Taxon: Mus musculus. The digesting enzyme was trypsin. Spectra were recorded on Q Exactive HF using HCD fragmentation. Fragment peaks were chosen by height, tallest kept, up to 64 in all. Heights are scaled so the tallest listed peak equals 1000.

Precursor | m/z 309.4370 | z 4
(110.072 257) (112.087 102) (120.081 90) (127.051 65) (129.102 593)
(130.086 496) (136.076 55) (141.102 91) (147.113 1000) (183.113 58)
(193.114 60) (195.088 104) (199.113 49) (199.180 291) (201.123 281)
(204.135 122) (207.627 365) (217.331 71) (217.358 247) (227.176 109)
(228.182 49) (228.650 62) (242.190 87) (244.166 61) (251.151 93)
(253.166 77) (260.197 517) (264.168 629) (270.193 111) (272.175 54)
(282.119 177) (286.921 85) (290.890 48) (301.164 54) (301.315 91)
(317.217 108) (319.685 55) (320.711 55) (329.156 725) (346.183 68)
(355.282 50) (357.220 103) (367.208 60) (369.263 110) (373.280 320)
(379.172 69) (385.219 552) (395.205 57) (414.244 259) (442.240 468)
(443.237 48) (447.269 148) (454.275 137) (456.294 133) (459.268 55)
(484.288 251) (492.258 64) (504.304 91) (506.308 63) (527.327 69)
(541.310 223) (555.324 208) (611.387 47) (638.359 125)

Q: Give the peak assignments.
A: 110.072 -> immonium H, 112.087 -> immonium R-NH3, 129.102 -> y1-H2O, 130.086 -> y1-NH3, 147.113 -> y1, 201.123 -> a2, 260.197 -> y2, 282.119 -> SGH internal, 319.685 -> y6²⁺, 369.263 -> LRV internal, 379.172 -> PSGH internal, 385.219 -> DLR internal, 395.205 -> SGHL internal, 447.269 -> y8²⁺, 454.275 -> y4, 484.288 -> DLRV internal, 492.258 -> PSGHL internal, 541.310 -> y5, 638.359 -> y6

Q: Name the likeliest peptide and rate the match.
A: IDLRVPSGHLK - 99%
Further peaks fit a co-eluting peptide: GDRIILLK/3 at m/z 309.87, with 329.156 -> b3, 373.280 -> y3, 442.240 -> b4, 555.324 -> b5